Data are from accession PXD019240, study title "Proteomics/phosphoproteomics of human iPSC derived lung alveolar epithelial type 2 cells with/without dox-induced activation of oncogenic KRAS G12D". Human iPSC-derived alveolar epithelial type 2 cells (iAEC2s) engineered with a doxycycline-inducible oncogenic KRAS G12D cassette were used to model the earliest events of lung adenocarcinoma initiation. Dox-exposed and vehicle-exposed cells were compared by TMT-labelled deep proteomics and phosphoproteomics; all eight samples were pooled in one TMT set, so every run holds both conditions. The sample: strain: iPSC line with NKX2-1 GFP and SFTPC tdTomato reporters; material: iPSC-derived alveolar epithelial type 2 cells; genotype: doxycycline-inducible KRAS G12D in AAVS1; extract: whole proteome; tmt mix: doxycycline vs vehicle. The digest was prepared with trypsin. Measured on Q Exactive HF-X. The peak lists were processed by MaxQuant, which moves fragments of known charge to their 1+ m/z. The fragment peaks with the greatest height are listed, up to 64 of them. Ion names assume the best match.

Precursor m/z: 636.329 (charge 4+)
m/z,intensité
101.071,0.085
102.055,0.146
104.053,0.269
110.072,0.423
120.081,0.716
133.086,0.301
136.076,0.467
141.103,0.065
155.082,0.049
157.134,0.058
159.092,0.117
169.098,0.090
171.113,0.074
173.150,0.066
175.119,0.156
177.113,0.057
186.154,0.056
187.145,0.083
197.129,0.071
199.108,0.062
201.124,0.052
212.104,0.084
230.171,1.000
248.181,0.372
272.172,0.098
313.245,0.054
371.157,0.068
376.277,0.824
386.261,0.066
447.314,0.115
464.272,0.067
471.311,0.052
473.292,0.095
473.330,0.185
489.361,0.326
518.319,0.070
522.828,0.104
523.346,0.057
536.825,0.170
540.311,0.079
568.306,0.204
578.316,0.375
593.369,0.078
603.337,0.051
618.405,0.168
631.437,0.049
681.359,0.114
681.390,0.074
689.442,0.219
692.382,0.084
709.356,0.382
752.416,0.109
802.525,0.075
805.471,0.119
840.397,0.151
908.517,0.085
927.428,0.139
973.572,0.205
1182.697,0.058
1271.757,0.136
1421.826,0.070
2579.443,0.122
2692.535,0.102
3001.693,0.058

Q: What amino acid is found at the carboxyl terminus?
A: That is lysine (K).

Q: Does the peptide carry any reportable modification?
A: Yes, the peptide bears a TMT 6/10/11-plex tag on the N-terminus and a TMT 6/10/11-plex tag on K19.

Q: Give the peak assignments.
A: 376.277 is y(1)+ +K(tmt); 489.361 is y(2)+ +I; 618.405 is y(3)+ +E; 689.442 is y(4)+ +A; 802.525 is y(5)+ +L; 522.828 is y(7)++ +EL; 464.272 is b(2)+ +(tmt)-SF; 578.316 is b(3)+ +N; 709.356 is b(4)+ +M; 840.397 is b(5)+ +M; 927.428 is b(6)+ +S; 681.359 is a(4)+; 371.157 is PTGD internal; 102.055 is Imm-E; 104.053 is Imm-M; 120.081 is Imm-F; 230.171 is whole tag

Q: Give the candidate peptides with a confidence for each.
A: (tmt)-SFNMMSPTGDNSELLAEIK(tmt)
Certainty: near certain

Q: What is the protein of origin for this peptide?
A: Espin (ESPN, B1AK53), residues 642 to 660.

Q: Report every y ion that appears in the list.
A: y1, y2, y3, y4, y5 and y7.

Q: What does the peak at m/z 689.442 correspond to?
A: It is y(4)+ at m/z 689.442: the last 4 residues (AEIK), charge 1+.

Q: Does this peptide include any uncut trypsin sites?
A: No missed cleavages.